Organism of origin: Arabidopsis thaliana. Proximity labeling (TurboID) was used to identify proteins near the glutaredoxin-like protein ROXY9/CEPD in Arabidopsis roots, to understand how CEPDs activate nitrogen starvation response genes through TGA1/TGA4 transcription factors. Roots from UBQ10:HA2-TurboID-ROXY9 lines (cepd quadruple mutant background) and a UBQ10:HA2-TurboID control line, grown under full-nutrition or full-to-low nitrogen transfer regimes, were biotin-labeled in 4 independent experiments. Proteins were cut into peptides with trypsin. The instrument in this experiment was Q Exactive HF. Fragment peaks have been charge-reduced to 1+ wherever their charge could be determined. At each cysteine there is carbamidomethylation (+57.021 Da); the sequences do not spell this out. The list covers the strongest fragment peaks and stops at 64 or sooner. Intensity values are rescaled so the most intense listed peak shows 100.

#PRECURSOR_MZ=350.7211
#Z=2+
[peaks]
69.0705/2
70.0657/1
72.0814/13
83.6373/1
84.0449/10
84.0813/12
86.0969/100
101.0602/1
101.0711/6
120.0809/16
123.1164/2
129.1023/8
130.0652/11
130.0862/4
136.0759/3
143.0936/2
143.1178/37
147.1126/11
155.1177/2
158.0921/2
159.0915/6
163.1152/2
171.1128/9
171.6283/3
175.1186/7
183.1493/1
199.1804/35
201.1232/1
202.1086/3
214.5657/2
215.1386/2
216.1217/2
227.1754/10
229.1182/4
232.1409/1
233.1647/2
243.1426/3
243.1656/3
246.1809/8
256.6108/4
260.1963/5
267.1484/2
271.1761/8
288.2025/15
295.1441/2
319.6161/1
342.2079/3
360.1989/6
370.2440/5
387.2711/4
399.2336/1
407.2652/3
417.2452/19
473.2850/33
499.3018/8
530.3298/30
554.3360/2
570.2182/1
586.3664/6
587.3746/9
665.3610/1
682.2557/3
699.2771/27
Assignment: GLLGK(fo)GK
Probability: 80%
Close rivals: GILVNGK [5%]
More than one peptide fits the precursor and some of the fragments.
Neutral mass: 699.428 Da
Fragment matches (first sequence):
147.1126	y1
417.2452	y4
530.3298	y5
171.1128	b2
129.1023	y1-H2O
130.0862	y1-NH3
399.2336	y4-H2O
143.1178	a2
342.2079	p-NH3^2+
84.0813	imm. K-NH3
86.0969	imm. L/I